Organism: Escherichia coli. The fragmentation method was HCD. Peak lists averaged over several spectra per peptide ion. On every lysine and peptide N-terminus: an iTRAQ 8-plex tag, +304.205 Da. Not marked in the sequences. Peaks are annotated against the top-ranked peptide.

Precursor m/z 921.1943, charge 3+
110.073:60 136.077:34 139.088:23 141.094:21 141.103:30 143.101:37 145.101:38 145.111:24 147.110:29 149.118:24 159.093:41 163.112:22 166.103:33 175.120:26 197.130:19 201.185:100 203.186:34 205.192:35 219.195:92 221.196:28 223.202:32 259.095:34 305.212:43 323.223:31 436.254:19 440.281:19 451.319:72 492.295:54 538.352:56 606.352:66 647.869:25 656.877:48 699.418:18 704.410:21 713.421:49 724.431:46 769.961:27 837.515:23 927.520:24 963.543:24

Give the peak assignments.
451.319 is y1 | 538.352 is y2 | 724.431 is y3 | 837.515 is y4 | 436.254 is b1 | 492.295 is b3++ | 606.352 is b5++ | 656.877 is b6++ | 713.421 is b7++ | 769.961 is b8++ | 927.520 is b11++ | 647.869 is b6-H2O++ | 704.410 is b7-H2O++ | 159.093 is immonium W | 305.212 is whole tag

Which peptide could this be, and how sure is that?
MKDIDTLISNNALWSK, probability 99%

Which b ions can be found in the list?
b1, b3, b5, b6, b7, b8 and b11.

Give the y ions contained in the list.
y1, y2, y3 and y4.